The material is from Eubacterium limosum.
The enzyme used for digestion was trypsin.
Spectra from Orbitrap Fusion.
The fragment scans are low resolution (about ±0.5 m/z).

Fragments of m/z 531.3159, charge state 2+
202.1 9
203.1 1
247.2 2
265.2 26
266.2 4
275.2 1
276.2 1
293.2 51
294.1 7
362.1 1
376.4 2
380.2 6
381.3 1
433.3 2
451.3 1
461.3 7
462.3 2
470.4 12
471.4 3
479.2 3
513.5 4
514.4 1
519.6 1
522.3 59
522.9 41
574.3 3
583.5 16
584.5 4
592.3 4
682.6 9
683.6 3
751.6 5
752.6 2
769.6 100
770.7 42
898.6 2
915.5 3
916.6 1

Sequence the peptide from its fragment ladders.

The precursor ion at m/z 531.3159 carries charge 2+, so its neutral mass is 1060.617 Da.

y ladder as read from the C-terminus, with water plus a proton (19.018) as the base:
y? 470.4: +451.4 = a gap that this step does not resolve
y? 583.5: +113.1 = L/I
y? 682.6: +99.1 = V
y? 769.6: +87.0 = S
y? 898.6: +129.0 = E
The gap from the last y ion to the whole peptide (MH+) is 163.0, which corresponds to Y

b ladder (N-terminus first), start = proton (1.007):
b2 293.2: +292.2 = a gap that fits E + Y (order open)
b3 380.2: +87.0 = S
b4 479.2: +99.0 = V
b5 592.3: +113.1 = L/I
b? 915.5: +323.2 = a gap that fits C(+57.02) + Y, or H + W (order open)
Final b -> MH+ less water: 128.1 = K/Q

From these steps alone: YESVL(323.2 Da)(K/Q). L stands for leucine or isoleucine, which have the same mass.

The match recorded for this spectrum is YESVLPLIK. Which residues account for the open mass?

PLI accounts for the 323.2 gap (calc. 323.221).
The whole peptide comes to 1060.617 Da, against 1060.617 measured.

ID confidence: 0.99
Peak labels: {"a(2)": 265.2, "b(2)-18": 275.2, "b(2)": 293.2, "b(3)": 380.2, "b(3)+i": 381.3, "b(4)-18": 461.3, "b(4)-18+i": 462.3, "y(4)": 470.4, "y(4)+i": 471.4, "b(4)": 479.2, "precursor-18^2": 522.3, "b(5)-18": 574.3, "y(5)": 583.5, "y(5)+i": 584.5, "b(5)": 592.3, "y(6)": 682.6, "y(6)+i": 683.6, "y(7)-18": 751.6, "y(7)-18+i": 752.6, "y(7)": 769.6, "y(7)+i": 770.7, "y(8)": 898.6, "b(8)": 915.5, "b(8)+i": 916.6}